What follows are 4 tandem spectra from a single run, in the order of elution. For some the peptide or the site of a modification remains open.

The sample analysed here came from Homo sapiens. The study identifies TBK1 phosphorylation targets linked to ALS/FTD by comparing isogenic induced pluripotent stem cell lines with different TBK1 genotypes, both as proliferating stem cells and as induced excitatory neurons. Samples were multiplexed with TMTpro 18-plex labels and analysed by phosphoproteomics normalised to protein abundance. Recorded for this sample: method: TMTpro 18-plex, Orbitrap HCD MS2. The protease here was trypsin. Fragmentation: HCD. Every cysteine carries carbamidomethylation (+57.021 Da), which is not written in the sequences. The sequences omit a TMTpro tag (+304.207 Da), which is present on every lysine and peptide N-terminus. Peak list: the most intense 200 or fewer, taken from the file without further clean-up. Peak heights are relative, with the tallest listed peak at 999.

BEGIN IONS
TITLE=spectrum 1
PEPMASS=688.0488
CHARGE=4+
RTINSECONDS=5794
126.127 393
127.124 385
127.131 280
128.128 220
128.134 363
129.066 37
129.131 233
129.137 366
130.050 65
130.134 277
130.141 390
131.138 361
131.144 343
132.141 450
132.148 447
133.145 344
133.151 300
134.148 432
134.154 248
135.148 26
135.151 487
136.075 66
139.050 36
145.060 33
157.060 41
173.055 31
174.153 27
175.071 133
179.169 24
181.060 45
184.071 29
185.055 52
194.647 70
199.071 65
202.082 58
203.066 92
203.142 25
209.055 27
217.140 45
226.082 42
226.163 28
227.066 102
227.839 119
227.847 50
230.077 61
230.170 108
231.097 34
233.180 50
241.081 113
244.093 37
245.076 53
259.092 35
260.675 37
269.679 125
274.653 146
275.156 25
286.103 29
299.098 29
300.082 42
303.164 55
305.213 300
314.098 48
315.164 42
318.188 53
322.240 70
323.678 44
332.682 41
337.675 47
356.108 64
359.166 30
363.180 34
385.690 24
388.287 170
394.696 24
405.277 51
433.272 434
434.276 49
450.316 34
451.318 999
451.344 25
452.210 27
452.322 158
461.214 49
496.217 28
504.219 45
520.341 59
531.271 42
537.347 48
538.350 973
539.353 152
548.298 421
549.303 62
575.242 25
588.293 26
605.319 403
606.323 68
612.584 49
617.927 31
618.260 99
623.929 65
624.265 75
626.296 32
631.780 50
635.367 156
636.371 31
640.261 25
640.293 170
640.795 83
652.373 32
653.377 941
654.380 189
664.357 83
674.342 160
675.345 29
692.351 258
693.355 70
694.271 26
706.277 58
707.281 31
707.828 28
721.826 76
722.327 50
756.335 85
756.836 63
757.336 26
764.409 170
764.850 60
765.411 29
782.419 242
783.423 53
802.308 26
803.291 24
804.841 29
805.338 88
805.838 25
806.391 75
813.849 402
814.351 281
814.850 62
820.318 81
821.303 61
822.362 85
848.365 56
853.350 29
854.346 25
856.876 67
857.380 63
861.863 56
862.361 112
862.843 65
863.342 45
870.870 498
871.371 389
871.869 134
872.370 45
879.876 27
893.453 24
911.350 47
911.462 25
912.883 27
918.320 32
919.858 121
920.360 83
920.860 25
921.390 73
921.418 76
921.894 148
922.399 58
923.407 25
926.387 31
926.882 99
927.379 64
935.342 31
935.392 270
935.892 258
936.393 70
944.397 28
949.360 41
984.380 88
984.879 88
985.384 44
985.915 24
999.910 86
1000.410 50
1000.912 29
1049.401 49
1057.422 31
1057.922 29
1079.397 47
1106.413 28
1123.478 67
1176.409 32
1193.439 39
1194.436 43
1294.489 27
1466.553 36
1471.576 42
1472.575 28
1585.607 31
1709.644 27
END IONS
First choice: QN(deam)GSNDSDRY(ph)SDNEEDSK (0.80); anything else (0.20)
Measured neutral mass: 2748.166 Da
Assigned peaks:
* 126.127 = tag reporter
* 127.124 = tag reporter
* 127.131 = tag reporter
* 128.128 = tag reporter
* 128.134 = tag reporter
* 129.131 = tag reporter
* 129.137 = tag reporter
* 130.134 = tag reporter
* 130.141 = tag reporter
* 131.138 = tag reporter
* 131.144 = tag reporter
* 132.141 = tag reporter
* 132.148 = tag reporter
* 133.145 = tag reporter
* 133.151 = tag reporter
* 134.148 = tag reporter
* 134.154 = tag reporter
* 135.148 = tag reporter
* 135.151 = tag reporter
* 136.075 = Imm-Y
* 145.060 = GS internal
* 173.055 = N(deam)G internal
* 175.071 = DS-CO internal
* 184.071 = SN-H2O internal
* 185.055 = DS-H2O internal
* 202.082 = SN internal
* 203.066 = DS internal
* 226.082 = NE-H2O internal
* 226.163 = y1++
* 227.066 = ED-H2O internal
* 230.077 = ND internal
* 231.097 = EE-CO internal
* 241.081 = EE-H2O internal
* 244.093 = NE internal
* 245.076 = ED internal
* 259.092 = EE internal
* 260.675 = y2-H2O++
* 269.679 = y2++
* 305.213 = cleaved tag
* 318.188 = y3-H2O++
* 359.166 = SDR internal
* 405.277 = a1+
* 433.272 = b1+
* 434.276 = b1+ M+1
* 451.318 = y1+
* 452.322 = y1+ M+1
* 520.341 = y2-H2O+
* 531.271 = b2-NH3+
* 538.350 = y2+
* 539.353 = y2+ M+1
* 548.298 = b2+
* 549.303 = b2+ M+1
* 588.293 = b3-NH3+
* 605.319 = b3+
* 606.323 = b3+ M+1
* 631.780 = b9-NH3++
* 635.367 = y3-H2O+
* 636.371 = y3-H2O+ M+1
* 640.293 = b9++
* 640.795 = b9++ M+1
* 653.377 = y3+
* 654.380 = y3+ M+1
* 664.357 = a4+
* 674.342 = b4-H2O+
* 675.345 = b4-H2O+ M+1
* 692.351 = b4+
* 693.355 = b4+ M+1
* 764.409 = y4-H2O+
* 765.411 = y4-H2O+ M+1
* 782.419 = y4+
* 783.423 = y4+ M+1
* 804.841 = y10-H2O++
* 806.391 = b5+
* 813.849 = y10++
* 814.351 = y10++ M+1
* 814.850 = y10++ M+2
* 862.361 = y11-H2O++
* 862.843 = b12++
* 863.342 = b12++ M+1
* 893.453 = y5-H2O+
* 911.350 = b13-NH3++
* 911.462 = y5+
* 919.858 = b13++
* 920.360 = b13++ M+1
* 920.860 = b13++ M+2
* 921.418 = b6+
* 984.380 = b14++
* 984.879 = b14++ M+1
* 985.384 = b14++ M+2
* 1106.413 = b16++
* 1123.478 = b8+

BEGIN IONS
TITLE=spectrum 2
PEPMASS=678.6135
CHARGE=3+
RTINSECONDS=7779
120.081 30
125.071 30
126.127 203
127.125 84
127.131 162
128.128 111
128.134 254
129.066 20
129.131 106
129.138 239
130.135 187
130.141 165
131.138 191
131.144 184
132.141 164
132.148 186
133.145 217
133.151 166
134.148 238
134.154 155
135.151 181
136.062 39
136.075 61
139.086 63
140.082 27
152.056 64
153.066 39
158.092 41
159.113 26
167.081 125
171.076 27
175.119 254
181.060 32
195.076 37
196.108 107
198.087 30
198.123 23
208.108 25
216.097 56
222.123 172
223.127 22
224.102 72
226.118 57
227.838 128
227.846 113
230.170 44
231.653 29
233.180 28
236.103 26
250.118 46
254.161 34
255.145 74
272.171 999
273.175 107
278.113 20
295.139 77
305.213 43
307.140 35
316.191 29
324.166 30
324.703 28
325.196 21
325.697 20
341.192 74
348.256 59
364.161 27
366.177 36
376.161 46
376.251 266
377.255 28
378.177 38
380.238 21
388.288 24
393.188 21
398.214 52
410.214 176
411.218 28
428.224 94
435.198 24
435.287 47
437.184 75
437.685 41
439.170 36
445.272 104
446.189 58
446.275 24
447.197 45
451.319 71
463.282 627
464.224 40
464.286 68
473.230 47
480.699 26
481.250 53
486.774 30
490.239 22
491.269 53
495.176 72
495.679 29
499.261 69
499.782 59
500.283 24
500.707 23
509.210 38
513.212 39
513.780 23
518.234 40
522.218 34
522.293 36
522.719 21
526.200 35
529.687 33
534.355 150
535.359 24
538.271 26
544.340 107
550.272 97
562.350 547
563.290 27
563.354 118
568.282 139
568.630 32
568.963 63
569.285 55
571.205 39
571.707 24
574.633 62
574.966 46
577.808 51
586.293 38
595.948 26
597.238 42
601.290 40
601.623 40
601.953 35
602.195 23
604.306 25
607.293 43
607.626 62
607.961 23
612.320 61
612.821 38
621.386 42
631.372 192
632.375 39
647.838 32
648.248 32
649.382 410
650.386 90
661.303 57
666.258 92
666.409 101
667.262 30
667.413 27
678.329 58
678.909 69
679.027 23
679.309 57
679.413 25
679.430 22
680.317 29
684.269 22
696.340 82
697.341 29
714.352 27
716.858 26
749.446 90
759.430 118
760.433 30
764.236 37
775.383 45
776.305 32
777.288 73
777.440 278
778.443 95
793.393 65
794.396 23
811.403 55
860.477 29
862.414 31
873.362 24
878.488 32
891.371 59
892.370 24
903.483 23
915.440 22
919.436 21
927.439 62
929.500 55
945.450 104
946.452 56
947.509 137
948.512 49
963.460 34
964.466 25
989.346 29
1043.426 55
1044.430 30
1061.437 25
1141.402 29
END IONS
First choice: ASVSQTS(ph)PQS(ph)ASS(ph)PR (0.99)
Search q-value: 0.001
Measured neutral mass: 2032.819 Da
Assigned peaks:
* 126.127 = tag reporter
* 127.125 = tag reporter
* 127.131 = tag reporter
* 128.128 = tag reporter
* 128.134 = tag reporter
* 129.131 = tag reporter
* 129.138 = tag reporter
* 130.135 = tag reporter
* 130.141 = tag reporter
* 131.138 = tag reporter
* 131.144 = tag reporter
* 132.141 = tag reporter
* 132.148 = tag reporter
* 133.145 = tag reporter
* 133.151 = tag reporter
* 134.148 = tag reporter
* 134.154 = tag reporter
* 135.151 = tag reporter
* 158.092 = y1-NH3+
* 175.119 = y1+
* 198.087 = SQ-H2O internal
* 198.123 = PQ-CO internal
* 216.097 = SQ internal
* 226.118 = PQ internal
* 254.161 = y2-H2O+
* 255.145 = y2-NH3+
* 272.171 = y2+
* 273.175 = y2+ M+1
* 305.213 = cleaved tag
* 341.192 = y3-H3PO4+
* 348.256 = a1+
* 376.251 = b1+
* 377.255 = b1+ M+1
* 428.224 = y4-H3PO4+
* 435.287 = a2+
* 439.170 = y3+
* 445.272 = b2-H2O+
* 446.189 = y8-H3PO4++
* 446.275 = b2-H2O+ M+1
* 463.282 = b2+
* 464.286 = b2+ M+1
* 495.176 = y8++
* 495.679 = y8++ M+1
* 499.261 = y5-H3PO4+
* 526.200 = y4+
* 529.687 = y9-H3PO4++
* 534.355 = a3+
* 535.359 = a3+ M+1
* 544.340 = b3-H2O+
* 562.350 = b3+
* 563.354 = b3+ M+1
* 597.238 = y5+
* 621.386 = a4+
* 631.372 = b4-H2O+
* 632.375 = b4-H2O+ M+1
* 649.382 = b4+
* 650.386 = b4+ M+1
* 666.258 = y6-H3PO4+
* 667.262 = y6-H3PO4+ M+1
* 749.446 = a5+
* 759.430 = b5-H2O+
* 760.433 = b5-H2O+ M+1
* 764.236 = y6+
* 777.440 = b5+
* 778.443 = b5+ M+1
* 860.477 = b6-H2O+
* 878.488 = b6+
* 891.371 = y8-H3PO4+
* 892.370 = y8-H3PO4+ M+1
* 947.509 = b7-H3PO4+
* 948.512 = b7-H3PO4+ M+1
* 989.346 = y8+

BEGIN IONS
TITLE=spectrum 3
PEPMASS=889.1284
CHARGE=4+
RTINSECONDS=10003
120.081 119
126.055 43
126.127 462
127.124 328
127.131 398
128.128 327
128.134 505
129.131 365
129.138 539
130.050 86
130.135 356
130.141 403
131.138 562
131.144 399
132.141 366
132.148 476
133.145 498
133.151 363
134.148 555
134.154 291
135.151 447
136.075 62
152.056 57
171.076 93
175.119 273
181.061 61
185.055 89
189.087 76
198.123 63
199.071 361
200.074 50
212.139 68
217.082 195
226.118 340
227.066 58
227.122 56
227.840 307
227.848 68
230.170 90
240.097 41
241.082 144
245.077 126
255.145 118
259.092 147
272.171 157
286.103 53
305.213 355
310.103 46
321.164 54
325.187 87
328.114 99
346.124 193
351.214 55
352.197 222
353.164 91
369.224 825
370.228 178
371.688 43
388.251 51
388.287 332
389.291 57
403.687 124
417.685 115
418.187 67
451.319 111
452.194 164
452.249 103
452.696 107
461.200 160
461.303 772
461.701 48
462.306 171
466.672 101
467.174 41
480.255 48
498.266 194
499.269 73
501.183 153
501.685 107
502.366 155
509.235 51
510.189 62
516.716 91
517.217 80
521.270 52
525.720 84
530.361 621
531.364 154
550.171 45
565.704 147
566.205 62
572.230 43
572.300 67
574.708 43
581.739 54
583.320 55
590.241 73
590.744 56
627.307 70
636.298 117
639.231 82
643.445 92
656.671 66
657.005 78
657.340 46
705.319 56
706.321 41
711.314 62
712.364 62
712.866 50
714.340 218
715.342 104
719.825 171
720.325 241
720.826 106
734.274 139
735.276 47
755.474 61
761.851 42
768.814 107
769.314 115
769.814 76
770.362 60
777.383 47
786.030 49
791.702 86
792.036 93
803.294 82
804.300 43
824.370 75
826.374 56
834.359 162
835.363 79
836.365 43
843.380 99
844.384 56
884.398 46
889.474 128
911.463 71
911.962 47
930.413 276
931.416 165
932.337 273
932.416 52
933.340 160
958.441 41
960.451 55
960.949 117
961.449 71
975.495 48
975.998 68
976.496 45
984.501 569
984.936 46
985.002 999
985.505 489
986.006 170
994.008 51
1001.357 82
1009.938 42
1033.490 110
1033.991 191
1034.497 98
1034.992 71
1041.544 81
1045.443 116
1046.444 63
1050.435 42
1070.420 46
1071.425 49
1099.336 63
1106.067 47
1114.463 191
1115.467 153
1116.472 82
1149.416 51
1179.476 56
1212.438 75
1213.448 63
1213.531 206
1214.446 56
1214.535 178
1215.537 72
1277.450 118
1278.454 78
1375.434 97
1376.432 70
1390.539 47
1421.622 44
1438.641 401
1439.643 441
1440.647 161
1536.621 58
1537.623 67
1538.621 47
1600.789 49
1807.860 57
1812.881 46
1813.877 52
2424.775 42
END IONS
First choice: M(ox)S(ph)DS(ph)ESEELPKPQVS(ph)DSESEEPPR (0.98)
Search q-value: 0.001
Measured neutral mass: 3552.484 Da
Assigned peaks:
* 126.127 = tag reporter
* 127.124 = tag reporter
* 127.131 = tag reporter
* 128.128 = tag reporter
* 128.134 = tag reporter
* 129.131 = tag reporter
* 129.138 = tag reporter
* 130.135 = tag reporter
* 130.141 = tag reporter
* 131.138 = tag reporter
* 131.144 = tag reporter
* 132.141 = tag reporter
* 132.148 = tag reporter
* 133.145 = tag reporter
* 133.151 = tag reporter
* 134.148 = tag reporter
* 134.154 = tag reporter
* 135.151 = tag reporter
* 175.119 = y1+
* 255.145 = y2-NH3+
* 272.171 = y2+
* 305.213 = cleaved tag
* 325.187 = PQV internal
* 328.114 = ESE-H2O internal
* 346.124 = ESE internal
* 351.214 = y3-H2O+
* 352.197 = y3-NH3+
* 369.224 = y3+
* 370.228 = y3+ M+1
* 452.249 = b1+
* 480.255 = y4-H2O+
* 498.266 = y4+
* 499.269 = y4+ M+1
* 521.270 = b2-H3PO4+
* 627.307 = y5+
* 636.298 = b3-H3PO4+
* 643.445 = LPK internal
* 714.340 = y6+
* 715.342 = y6+ M+1
* 719.825 = y13-H3PO4++
* 720.325 = y13-H3PO4++ M+1
* 720.826 = y13-H3PO4++ M+2
* 734.274 = b3+
* 735.276 = b3+ M+1
* 755.474 = PKPQ internal
* 768.814 = y13++
* 769.314 = y13++ M+1
* 769.814 = y13++ M+2
* 803.294 = b4-H3PO4+
* 804.300 = b4-H3PO4+ M+1
* 843.380 = y7+
* 844.384 = y7+ M+1
* 930.413 = y8+
* 931.416 = y8+ M+1
* 932.337 = b5-H3PO4+
* 932.416 = y8+ M+2
* 933.340 = b5-H3PO4+ M+1
* 960.451 = b11-H3PO4++
* 960.949 = b11-H3PO4++ M+1
* 961.449 = b11-H3PO4++ M+2
* 984.501 = y15-H3PO4++
* 985.002 = y15-H3PO4++ M+1
* 985.505 = y15-H3PO4++ M+2
* 986.006 = y15-H3PO4++ M+3
* 1033.490 = y15++
* 1033.991 = y15++ M+1
* 1034.497 = y15++ M+2
* 1034.992 = y15++ M+3
* 1045.443 = y9+
* 1046.444 = y9+ M+1
* 1099.336 = b6-H2O+
* 1114.463 = y10-H3PO4+
* 1115.467 = y10-H3PO4+ M+1
* 1116.472 = y10-H3PO4+ M+2
* 1212.438 = y10+
* 1213.448 = y10+ M+1
* 1213.531 = y11-H3PO4+
* 1214.446 = y10+ M+2
* 1214.535 = y11-H3PO4+ M+1
* 1215.537 = y11-H3PO4+ M+2
* 1277.450 = b8-H3PO4+
* 1278.454 = b8-H3PO4+ M+1
* 1375.434 = b8+
* 1376.432 = b8+ M+1
* 1390.539 = b9-H3PO4+
* 1438.641 = y13-H3PO4+
* 1439.643 = y13-H3PO4+ M+1
* 1440.647 = y13-H3PO4+ M+2
* 1536.621 = y13+
* 1537.623 = y13+ M+1
* 1538.621 = y13+ M+2

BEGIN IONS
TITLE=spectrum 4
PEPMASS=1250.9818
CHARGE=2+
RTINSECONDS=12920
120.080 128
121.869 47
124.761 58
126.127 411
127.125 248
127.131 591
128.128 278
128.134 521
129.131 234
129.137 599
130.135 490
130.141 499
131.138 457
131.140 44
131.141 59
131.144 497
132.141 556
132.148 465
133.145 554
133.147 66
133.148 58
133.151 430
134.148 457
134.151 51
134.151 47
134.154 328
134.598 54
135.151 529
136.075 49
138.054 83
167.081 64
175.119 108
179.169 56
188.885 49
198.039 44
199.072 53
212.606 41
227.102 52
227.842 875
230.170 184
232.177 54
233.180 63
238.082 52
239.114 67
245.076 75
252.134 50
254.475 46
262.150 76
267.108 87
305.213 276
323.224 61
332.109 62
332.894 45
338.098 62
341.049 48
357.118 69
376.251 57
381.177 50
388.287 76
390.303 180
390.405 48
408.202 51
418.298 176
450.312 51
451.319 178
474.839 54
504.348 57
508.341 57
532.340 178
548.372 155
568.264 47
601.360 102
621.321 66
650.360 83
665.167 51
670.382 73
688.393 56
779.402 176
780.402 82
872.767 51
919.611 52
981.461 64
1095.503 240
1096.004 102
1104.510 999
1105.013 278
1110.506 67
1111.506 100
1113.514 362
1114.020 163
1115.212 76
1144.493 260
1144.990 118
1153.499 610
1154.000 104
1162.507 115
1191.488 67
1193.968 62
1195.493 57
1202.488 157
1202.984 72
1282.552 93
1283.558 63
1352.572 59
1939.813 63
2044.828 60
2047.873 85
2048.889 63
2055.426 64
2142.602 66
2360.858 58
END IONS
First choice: INS(ph)S(ph)GES(ph)GDESDEFLQSR (0.75); anything else (0.25)
Measured neutral mass: 2499.949 Da
Assigned peaks:
* 120.080 = Imm-F
* 126.127 = tag reporter
* 127.125 = tag reporter
* 127.131 = tag reporter
* 128.128 = tag reporter
* 128.134 = tag reporter
* 129.131 = tag reporter
* 129.137 = tag reporter
* 130.135 = tag reporter
* 130.141 = tag reporter
* 131.138 = tag reporter
* 131.140 = tag reporter
* 131.141 = tag reporter
* 131.144 = tag reporter
* 132.141 = tag reporter
* 132.148 = tag reporter
* 133.145 = tag reporter
* 133.147 = tag reporter
* 133.148 = tag reporter
* 133.151 = tag reporter
* 134.148 = tag reporter
* 134.151 = tag reporter
* 134.151 = tag reporter
* 134.154 = tag reporter
* 135.151 = tag reporter
* 175.119 = y1+
* 262.150 = y2+
* 305.213 = cleaved tag
* 390.303 = a1+
* 418.298 = b1+
* 504.348 = a2+
* 532.340 = b2+
* 601.360 = b3-H3PO4+
* 650.360 = y5+
* 779.402 = y6+
* 780.402 = y6+ M+1
* 981.461 = y8+
* 1110.506 = y9+
* 1282.552 = y11+
* 1283.558 = y11+ M+1